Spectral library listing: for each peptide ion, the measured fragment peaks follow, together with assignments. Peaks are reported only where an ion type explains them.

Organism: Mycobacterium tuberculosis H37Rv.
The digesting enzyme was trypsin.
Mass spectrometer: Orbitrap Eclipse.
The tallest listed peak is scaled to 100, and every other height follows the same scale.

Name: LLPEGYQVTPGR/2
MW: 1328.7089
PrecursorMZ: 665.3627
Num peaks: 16
136.076 15 immonium Y
158.092 14 y1-17
175.118 55 y1
199.107 54 int. TP
199.180 51 a2
227.102 52 int. PE
284.125 27 int. PEG
312.165 17 y3-17
329.193 60 y3
430.240 40 y4
529.308 46 y5
552.278 44 y10^2
820.433 21 y7
877.450 100 y8
1006.493 70 y9
1103.545 78 y10
Chance of being right: 99%

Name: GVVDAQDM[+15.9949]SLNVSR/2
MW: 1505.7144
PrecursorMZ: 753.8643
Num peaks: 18
129.102 94 a2
157.097 44 b2
175.119 90 y1
262.151 48 y2
361.219 27 y3
475.263 60 y4
588.350 24 y5
675.379 67 y6
758.418 47 y7-64
822.418 38 y7
873.445 100 y8-64
937.444 79 y8
1001.502 70 y9-64
1065.501 58 y9
1072.540 64 y10-64
1136.533 38 y10
1187.565 83 y11-64
1251.559 46 y11
Chance of being right: 99%

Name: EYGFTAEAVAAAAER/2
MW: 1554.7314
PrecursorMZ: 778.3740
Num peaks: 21
120.080 59 immonium F
136.075 16 immonium Y
171.112 12 int. AV
175.119 27 y1
265.118 39 a2
275.103 35 b2-18
293.113 7 b2
300.157 8 int. EAV
350.135 12 b3
446.236 14 y4
469.206 8 int. YGFT
517.275 21 y5
580.244 12 b5-18
588.311 46 y6
687.379 40 y7
758.417 63 y8
887.459 72 y9
958.494 72 y10
1059.543 100 y11
1206.605 13 y12
1263.633 32 y13
Chance of being right: 99%

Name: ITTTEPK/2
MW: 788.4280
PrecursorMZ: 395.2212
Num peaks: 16
129.102 12 y1-18
130.086 5 y1-17
147.113 8 y1
185.092 8 int. TT-18
187.144 21 a2
197.129 4 b2-18
203.103 5 int. TT
215.139 6 b2
226.155 13 y2-18
244.166 100 y2
355.198 16 y3-18
373.208 3 y3
474.258 7 y4
575.304 28 y5
658.341 3 y6-18
676.352 38 y6
Chance of being right: 99%

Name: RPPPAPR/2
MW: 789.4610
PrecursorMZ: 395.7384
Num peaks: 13
157.108 54 y1-18
175.119 100 y1
255.145 41 y2-17
269.161 24 y5^2
272.171 37 y2
317.688 26 y6^2
387.225 66 precursor-17^2
423.239 19 y4-17
440.262 34 y4
491.313 23 a5
519.307 25 b5
537.316 52 y5
634.367 74 y6
Chance of being right: 98%